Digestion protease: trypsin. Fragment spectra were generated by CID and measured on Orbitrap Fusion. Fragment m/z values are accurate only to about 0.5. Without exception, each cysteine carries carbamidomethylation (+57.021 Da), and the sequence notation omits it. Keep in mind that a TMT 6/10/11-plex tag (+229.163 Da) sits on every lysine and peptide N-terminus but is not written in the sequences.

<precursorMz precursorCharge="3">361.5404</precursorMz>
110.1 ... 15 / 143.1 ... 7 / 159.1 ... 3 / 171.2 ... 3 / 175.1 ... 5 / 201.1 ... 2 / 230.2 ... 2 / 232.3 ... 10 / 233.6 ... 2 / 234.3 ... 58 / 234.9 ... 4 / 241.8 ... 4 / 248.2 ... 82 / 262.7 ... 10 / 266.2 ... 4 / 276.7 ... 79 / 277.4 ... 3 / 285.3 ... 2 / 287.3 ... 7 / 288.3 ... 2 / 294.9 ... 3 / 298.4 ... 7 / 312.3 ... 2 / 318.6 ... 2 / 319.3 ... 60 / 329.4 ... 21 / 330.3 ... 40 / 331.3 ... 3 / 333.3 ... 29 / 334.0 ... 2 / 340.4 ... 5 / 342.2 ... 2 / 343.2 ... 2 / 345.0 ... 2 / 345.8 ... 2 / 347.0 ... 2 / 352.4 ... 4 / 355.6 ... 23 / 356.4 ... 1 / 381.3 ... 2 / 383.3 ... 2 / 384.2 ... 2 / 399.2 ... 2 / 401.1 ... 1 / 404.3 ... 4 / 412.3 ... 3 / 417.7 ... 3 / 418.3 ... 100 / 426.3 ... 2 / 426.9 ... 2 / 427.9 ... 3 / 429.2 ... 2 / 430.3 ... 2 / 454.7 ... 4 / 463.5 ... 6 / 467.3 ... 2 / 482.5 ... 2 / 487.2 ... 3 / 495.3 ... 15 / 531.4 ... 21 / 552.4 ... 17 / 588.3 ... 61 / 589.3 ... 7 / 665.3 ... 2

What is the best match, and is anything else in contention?
GAHGIWGR
Match confidence: confident, 99%
Other candidates: none

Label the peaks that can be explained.
418.3 (y3), 248.2 (b3^2+), 276.7 (b4^2+), 588.3 (y5), 330.3 (a2), 333.3 (b5^2+), 355.6 (p-18^3+), 531.4 (y4), 552.4 (b4), 110.1 (immonium H), 495.3 (b3), 232.3 (y2), 287.3 (b1), 589.3 (y5 isotope), 175.1 (y1), 294.9 (y5^2+), 159.1 (immonium W)

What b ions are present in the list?
b1, b3, b4 and b5.

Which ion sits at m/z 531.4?
The ion observed at m/z 531.4 is y4. It represents the last 4 residues (IWGR), charge 1+.

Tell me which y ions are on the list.
y1, y2, y3, y4 and y5.